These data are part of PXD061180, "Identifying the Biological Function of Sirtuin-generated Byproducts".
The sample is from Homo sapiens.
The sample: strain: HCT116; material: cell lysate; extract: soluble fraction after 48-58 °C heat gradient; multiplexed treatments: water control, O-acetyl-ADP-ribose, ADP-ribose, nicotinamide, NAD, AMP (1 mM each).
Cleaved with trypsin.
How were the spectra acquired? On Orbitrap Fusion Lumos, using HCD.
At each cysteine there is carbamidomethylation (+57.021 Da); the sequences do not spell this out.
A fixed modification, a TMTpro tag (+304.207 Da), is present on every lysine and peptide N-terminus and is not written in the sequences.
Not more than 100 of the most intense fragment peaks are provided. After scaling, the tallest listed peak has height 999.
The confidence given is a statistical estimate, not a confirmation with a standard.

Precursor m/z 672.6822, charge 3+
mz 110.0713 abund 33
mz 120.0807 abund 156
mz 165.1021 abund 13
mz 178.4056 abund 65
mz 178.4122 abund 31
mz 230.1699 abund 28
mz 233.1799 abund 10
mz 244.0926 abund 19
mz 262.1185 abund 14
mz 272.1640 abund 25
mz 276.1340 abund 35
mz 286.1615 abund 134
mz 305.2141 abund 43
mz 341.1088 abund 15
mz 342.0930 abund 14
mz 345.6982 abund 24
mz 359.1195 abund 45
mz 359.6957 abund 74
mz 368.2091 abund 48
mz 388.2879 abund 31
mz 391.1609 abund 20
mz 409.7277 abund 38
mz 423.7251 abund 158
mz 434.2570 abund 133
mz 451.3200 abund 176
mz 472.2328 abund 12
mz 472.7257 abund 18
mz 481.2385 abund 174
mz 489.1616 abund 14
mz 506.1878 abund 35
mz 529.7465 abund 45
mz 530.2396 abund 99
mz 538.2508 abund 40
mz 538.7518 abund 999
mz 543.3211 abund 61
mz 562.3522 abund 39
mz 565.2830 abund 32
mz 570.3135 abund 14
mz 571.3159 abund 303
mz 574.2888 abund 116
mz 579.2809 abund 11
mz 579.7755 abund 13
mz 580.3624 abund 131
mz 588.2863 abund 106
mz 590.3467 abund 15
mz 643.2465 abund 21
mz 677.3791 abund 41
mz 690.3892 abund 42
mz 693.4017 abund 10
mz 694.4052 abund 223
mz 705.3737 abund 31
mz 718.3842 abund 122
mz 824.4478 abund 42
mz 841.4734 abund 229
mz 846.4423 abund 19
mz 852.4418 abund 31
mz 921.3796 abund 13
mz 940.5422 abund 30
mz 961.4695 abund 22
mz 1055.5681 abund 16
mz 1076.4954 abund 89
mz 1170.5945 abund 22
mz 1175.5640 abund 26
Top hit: EHFQDDVFNEK
Confidence in the match: confident, 99%
Mods: only the fixed ones; Precursor mass error: +0.1 ppm; Matched intensity: 86%; Bond coverage: 10 of 10; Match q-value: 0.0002; Source protein: Nicotinamide phosphoribosyltransferase (NAMPT, P43490); Protein positions: 89-99; Residues whose order the peaks leave open: none
Marked peaks:
- 110.07: imm H
- 120.08: imm F
- 244.09: internal-QD
- 262.12: internal-FN
- 276.13: internal-FQ
- 286.16: b2++
- 305.21: whole tag
- 359.12: internal-QDD
- 359.70: b3++
- 391.16: internal-FQD
- 423.73: b4++
- 434.26: b1
- 451.32: y1
- 472.23: b5-H2O++
- 472.73: b5-NH3++
- 481.24: b5++
- 506.19: internal-FQDD
- 529.75: b6-H2O++
- 530.24: b6-NH3++
- 538.75: b6++
- 543.32: a2
- 562.35: y2-H2O
- 571.32: b2
- 579.28: b7-H2O++
- 579.78: b7-NH3++
- 580.36: y2
- 588.29: b7++
- 677.38: y3-NH3
- 690.39: a3
- 694.41: y3
- 718.38: b3
- 824.45: y4-NH3
- 841.47: y4
- 846.44: b4
- 940.54: y5
- 961.47: b5
- 1055.57: y6
- 1076.50: b6
- 1170.59: y7
- 1175.56: b7